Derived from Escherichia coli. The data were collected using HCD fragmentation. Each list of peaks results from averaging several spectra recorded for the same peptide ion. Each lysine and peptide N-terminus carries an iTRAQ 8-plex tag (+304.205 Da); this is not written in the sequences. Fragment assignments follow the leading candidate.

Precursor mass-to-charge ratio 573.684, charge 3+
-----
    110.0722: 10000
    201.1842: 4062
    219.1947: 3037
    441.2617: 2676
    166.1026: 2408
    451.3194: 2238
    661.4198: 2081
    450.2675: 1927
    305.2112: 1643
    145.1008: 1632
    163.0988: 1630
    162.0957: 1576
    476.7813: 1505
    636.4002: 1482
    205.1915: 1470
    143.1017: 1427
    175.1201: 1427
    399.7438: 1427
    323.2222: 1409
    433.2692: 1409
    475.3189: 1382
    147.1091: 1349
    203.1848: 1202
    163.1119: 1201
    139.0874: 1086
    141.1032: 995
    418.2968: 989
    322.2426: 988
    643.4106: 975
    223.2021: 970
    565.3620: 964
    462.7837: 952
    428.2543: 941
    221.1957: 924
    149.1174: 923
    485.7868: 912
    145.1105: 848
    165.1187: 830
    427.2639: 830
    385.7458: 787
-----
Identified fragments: 451.3194 y1 | 565.3620 y2 | 636.4002 y3 | 418.2968 b1 | 475.3189 b2 | 661.4198 b4 | 399.7438 b5^2 | 450.2675 b6^2 | 485.7868 b7^2 | 643.4106 b4-18 | 441.2617 b6-18^2 | 476.7813 b7-18^2 | 110.0722 H immonium | 305.2112 whole tag
Putative peptide: LGVSHTAIANK
Posterior probability: 99%
Next best: nothing close
Modified residues: only the fixed ones
Elemental formula: C62[13C]14H131N21[15N]2O21
Organism: Escherichia coli